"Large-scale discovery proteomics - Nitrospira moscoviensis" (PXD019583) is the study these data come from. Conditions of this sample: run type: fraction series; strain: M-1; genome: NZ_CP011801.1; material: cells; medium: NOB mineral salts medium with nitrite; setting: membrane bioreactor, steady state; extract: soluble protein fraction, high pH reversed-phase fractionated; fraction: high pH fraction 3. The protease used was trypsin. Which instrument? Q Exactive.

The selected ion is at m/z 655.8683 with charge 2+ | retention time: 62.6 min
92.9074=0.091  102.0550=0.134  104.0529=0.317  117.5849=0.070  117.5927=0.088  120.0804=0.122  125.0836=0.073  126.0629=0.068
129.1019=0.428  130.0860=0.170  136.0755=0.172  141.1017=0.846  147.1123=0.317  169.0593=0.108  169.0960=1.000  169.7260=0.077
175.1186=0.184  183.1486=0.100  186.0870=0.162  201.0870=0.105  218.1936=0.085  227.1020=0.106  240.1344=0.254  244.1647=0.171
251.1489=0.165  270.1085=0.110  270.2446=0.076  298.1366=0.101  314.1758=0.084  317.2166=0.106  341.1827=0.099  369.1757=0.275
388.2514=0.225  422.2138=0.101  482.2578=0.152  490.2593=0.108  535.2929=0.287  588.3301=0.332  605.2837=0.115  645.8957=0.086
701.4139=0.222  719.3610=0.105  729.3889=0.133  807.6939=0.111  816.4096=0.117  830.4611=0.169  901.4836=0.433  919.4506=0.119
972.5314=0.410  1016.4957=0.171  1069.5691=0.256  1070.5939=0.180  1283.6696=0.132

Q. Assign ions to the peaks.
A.
147.1123 y1 +K
317.2166 y3 +GL
388.2514 y4 +A
588.3301 y6 +AE
701.4139 y7 +I
830.4611 y8 +E
901.4836 y9 +A
972.5314 y10 +A
1069.5691 y11 +P
535.2929 y11^2
129.1019 y1-18
130.0860 y1-17
240.1344 internal PAA
369.1757 internal PAAE
482.2578 internal PAAEI
102.0550 immonium E

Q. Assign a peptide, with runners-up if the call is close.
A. AGIPAAEIAEAGLK
Estimated confidence: 0.99